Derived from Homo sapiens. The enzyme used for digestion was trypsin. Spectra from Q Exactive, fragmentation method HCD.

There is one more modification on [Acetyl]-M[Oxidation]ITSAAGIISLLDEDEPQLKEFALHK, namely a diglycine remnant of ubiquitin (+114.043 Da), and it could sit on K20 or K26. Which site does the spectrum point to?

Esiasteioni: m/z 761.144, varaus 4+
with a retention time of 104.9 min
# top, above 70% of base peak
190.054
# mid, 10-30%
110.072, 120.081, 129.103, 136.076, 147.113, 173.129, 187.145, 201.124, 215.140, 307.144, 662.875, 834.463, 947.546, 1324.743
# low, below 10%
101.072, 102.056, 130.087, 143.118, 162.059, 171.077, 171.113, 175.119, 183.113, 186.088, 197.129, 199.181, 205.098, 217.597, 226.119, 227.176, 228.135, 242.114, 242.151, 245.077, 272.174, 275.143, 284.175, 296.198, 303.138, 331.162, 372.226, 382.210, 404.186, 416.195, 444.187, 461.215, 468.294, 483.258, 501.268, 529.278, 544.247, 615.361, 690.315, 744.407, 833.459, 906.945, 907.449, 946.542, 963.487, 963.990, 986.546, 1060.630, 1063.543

Agreement with y1 at 147.113, y2 at 284.175 and y5 at 615.361 is found for K20 but not for K26. Site: K20. Peptide: [Acetyl]-M[Oxidation]ITSAAGIISLLDEDEPQLK[GG]EFALHK.

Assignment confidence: 99%
Peak annotations:
147.11	y1
284.18	y2
468.29	y4
615.36	y5
744.41	y6
986.55	y7
1324.74	y10
662.88	y10²⁺
906.95	y14²⁺
963.49	y15²⁺
1063.54	y17²⁺
190.05	b1
303.14	b2
404.19	b3
690.32	b7
129.10	y1-H2O
130.09	y1-NH3
544.25	b5-H2O
162.06	a1
275.14	a2
143.12	int(GI-CO)
171.11	int(GI)
173.13	int(IS-CO)
183.11	int(IS-H2O)
187.15	int(IT-CO)
197.13	int(IT-H2O)
199.18	int(II-CO)
201.12	int(IS)
215.14	int(IT)
226.12	int(PQ)
227.18	int(II)
242.15	int(QL)
245.08	int(DE)
331.16	int(TSAA)
101.07	imm(Q)
102.06	imm(E)
110.07	imm(H)
120.08	imm(F)
907.45	y14²⁺ M+1
963.99	y15²⁺ M+1